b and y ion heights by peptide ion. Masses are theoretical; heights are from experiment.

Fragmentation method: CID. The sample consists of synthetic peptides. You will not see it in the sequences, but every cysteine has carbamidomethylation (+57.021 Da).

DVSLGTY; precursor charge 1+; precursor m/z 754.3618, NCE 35
[
215.1026		20 <b2>
283.1288		50 <y2>
302.1347		40 <b3>
340.1503		40 <y3>
415.2187		120 <b4>
453.2344		180 <y4>
472.2402		160 <b5>
540.2664		420 <y5>
573.2878		1000 <b6>
639.3348		50 <y6>
]

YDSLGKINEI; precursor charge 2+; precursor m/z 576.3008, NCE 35
[
261.1445		62 <y2>
279.0975		198 <b2>
366.1296		94 <b3>
375.1874		42 <y3>
389.2107		52 <b7^2+>
437.2556		62 <y8^2+>
446.2322		104 <b8^2+>
479.2137		83 <b4>
488.2715		146 <y4>
494.7691		21 <y9^2+>
510.7535		1000 <b9^2+>
536.2351		62 <b5>
616.3665		52 <y5>
664.3301		62 <b6>
673.3879		344 <y6>
777.4141		83 <b7>
786.4720		73 <y7>
873.5040		312 <y8>
891.4570		260 <b8>
988.5309		10 <y9>
1020.4996		198 <b9>
]

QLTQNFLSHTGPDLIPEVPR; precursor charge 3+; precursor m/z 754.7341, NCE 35
[
242.1499		10 <b2>
272.1717		30 <y2>
299.1714		80 <y5^2+>
343.1976		10 <b3>
355.7134		20 <y6^2+>
371.2401		60 <y3>
500.2827		30 <y4>
518.2953		70 <y9^2+>
546.8060		20 <y10^2+>
585.2991		20 <b5>
597.3355		1000 <y5>
614.3094		30 <b11^2+>
662.8359		10 <b12^2+>
665.8593		40 <y12^2+>
709.3754		120 <y13^2+>
710.4196		180 <y6>
720.3493		70 <b13^2+>
732.3675		80 <b6>
765.9174		60 <y14^2+>
776.8914		80 <b14^2+>
823.5036		80 <y7>
833.4334		320 <b15^2+>
839.4516		80 <y15^2+>
845.4516		20 <b7>
881.9598		20 <b16^2+>
896.4730		130 <y16^2+>
932.4836		20 <b8>
938.5306		50 <y8>
946.4811		40 <b17^2+>
960.5023		50 <y17^2+>
996.0153		30 <b18^2+>
1011.0262		290 <y18^2+>
1035.5834		80 <y9>
1044.5416		20 <b19^2+>
1067.5682		30 <y19^2+>
1069.5425		20 <b9>
1092.6047		80 <y10>
1193.6525		30 <y11>
1227.6117		30 <b11>
]

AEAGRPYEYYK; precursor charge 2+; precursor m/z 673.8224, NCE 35
[
201.0870		20 <b2>
272.1241		10 <b3>
310.1761		190 <y2>
437.7063		20 <b8^2+>
473.2395		270 <y3>
485.2467		140 <b5>
509.7533		20 <y7^2+>
519.2380		100 <b9^2+>
538.2640		50 <y8^2+>
573.7825		1000 <y9^2+>
582.2994		10 <b6>
600.7697		70 <b10^2+>
602.2820		40 <y4>
638.3038		70 <y10^2+>
745.3628		50 <b7>
862.3981		210 <y6>
874.4053		550 <b8>
1018.4993		20 <y7>
1037.4686		610 <b9>
1075.5208		50 <y8>
1146.5579		100 <y9>
1200.5320		550 <b10>
]

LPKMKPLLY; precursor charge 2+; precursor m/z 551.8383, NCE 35
[
182.0812		130 <y1>
211.1441		90 <b2>
295.1652		120 <y2>
339.2391		90 <b3>
348.2173		40 <b6^2+>
382.7224		20 <y6^2+>
404.7593		550 <b7^2+>
408.2493		10 <y3>
446.7699		690 <y7^2+>
461.3013		610 <b8^2+>
470.2795		190 <b4>
495.2963		1000 <y8^2+>
505.3021		160 <y4>
598.3745		100 <b5>
633.3970		150 <y5>
695.4273		30 <b6>
764.4375		340 <y6>
808.5114		380 <b7>
892.5325		260 <y7>
921.5954		140 <b8>
989.5853		50 <y8>
]

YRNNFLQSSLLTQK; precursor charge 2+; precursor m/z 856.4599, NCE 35
[
275.1714		60 <y2>
320.1717		40 <b2>
376.2191		340 <y3>
434.2146		10 <b3>
468.7379		40 <b7^2+>
489.3031		160 <y4>
512.2540		40 <b8^2+>
548.2576		90 <b4>
555.7700		30 <b9^2+>
582.8348		20 <y10^2+>
602.3872		130 <y5>
612.3120		120 <b10^2+>
639.8563		30 <y11^2+>
668.8541		10 <b11^2+>
689.4192		160 <y6>
695.3260		220 <b5>
696.8777		110 <y12^2+>
719.3779		120 <b12^2+>
774.9283		120 <y13^2+>
776.4512		390 <y7>
783.4072		70 <b13^2+>
808.4100		400 <b6>
904.5098		150 <y8>
936.4686		540 <b7>
1017.5939		150 <y9>
1023.5007		220 <b8>
1110.5327		210 <b9>
1164.6624		80 <y10>
1223.6167		600 <b10>
1278.7052		30 <y11>
1336.7008		1000 <b11>
1392.7482		110 <y12>
1437.7485		450 <b12>
1548.8492		20 <y13>
1565.8070		190 <b13>
]

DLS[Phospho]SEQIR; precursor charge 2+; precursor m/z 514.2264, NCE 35
[
175.1190		280 <y1>
229.1183		430 <b2>
288.2030		190 <y2>
396.1166		140 <b3>
400.1709		80 <y6^2+>
416.2616		270 <y3>
456.7130		1000 <y7^2+>
483.1487		100 <b4>
545.3042		120 <y4>
612.1913		50 <b5>
632.3362		270 <y5>
740.2498		60 <b6>
799.3346		1000 <y6>
853.3339		100 <b7>
]

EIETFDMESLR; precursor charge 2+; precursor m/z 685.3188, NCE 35
[
243.1339		50 <b2>
288.2030		60 <y2>
372.1765		50 <b3>
375.2350		330 <y3>
473.2242		50 <b4>
499.7342		70 <y8^2+>
504.2776		340 <y4>
564.2555		120 <y9^2+>
620.2926		90 <b5>
635.3181		310 <y5>
735.3196		60 <b6>
750.3451		1000 <y6>
866.3600		30 <b7>
897.4135		560 <y7>
995.4026		50 <b8>
998.4612		450 <y8>
1082.4347		20 <b9>
1127.5038		300 <y9>
1195.5187		30 <b10>
]

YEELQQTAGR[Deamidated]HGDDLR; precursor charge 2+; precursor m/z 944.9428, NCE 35
[
288.2030		180 <y2>
403.2299		70 <y3>
422.1558		40 <b3>
535.2399		30 <b4>
575.2784		190 <y5>
663.2985		20 <b5>
712.3373		1000 <y6>
734.3686		30 <y13^2+>
791.3570		50 <b6>
798.8899		60 <y14^2+>
857.8870		20 <b15^2+>
869.4224		40 <y7>
892.4047		80 <b7>
926.4438		110 <y8>
963.4418		60 <b8>
997.4810		50 <y9>
1020.4633		40 <b9>
1098.5287		70 <y10>
1226.5873		30 <y11>
1314.6073		30 <b11>
1354.6459		30 <y12>
1486.6558		20 <b13>
1601.6826		130 <b14>
1714.7667		20 <b15>
]

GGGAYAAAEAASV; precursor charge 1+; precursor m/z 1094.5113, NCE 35
[
477.2092		10 <b6>
548.2463		40 <b7>
618.3093		20 <y7>
619.2834		70 <b8>
689.3464		20 <y8>
748.3260		150 <b9>
819.3632		350 <b10>
890.4003		1000 <b11>
977.4323		680 <b12>
1037.4899		20 <y12>
]

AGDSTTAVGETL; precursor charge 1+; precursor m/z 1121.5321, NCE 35
[
432.1725		32 <b5>
518.2820		75 <y5>
533.2202		32 <b6>
589.3192		172 <y6>
604.2573		237 <b7>
690.3668		129 <y7>
703.3257		946 <b8>
760.3472		140 <b9>
791.4146		32 <y8>
878.4465		54 <y9>
889.3898		850 <b10>
990.4374		1000 <b11>
993.4735		11 <y10>
1050.4950		11 <y11>
]

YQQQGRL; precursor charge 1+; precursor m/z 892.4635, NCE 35
[
292.1292		110 <b2>
345.2245		30 <y3>
420.1878		140 <b3>
473.2831		70 <y4>
548.2463		160 <b4>
601.3416		120 <y5>
605.2678		70 <b5>
729.4002		60 <y6>
761.3689		1000 <b6>
]

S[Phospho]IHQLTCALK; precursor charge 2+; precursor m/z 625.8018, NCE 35
[
260.1969		40 <y2>
331.2340		30 <y3>
418.1486		90 <b3>
485.7606		1000 <y8^2+>
491.2646		110 <y4>
496.2070		20 <b8^2+>
542.3026		400 <y9^2+>
546.2072		80 <b4>
592.3123		210 <y5>
659.2913		70 <b5>
705.3964		240 <y6>
760.3389		30 <b6>
833.4550		590 <y7>
920.3696		10 <b7>
970.5139		20 <y8>
991.4067		40 <b8>
1104.4907		90 <b9>
]

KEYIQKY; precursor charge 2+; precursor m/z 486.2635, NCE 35
[
182.0812		671 <y1>
258.1448		171 <b2>
310.1761		439 <y2>
357.6947		61 <y5^2+>
395.7265		598 <b6^2+>
421.2082		305 <b3>
422.2160		61 <y6^2+>
438.2347		146 <y3>
534.2922		463 <b4>
551.3188		183 <y4>
662.3508		1000 <b5>
714.3821		610 <y5>
790.4457		720 <b6>
843.4247		756 <y6>
]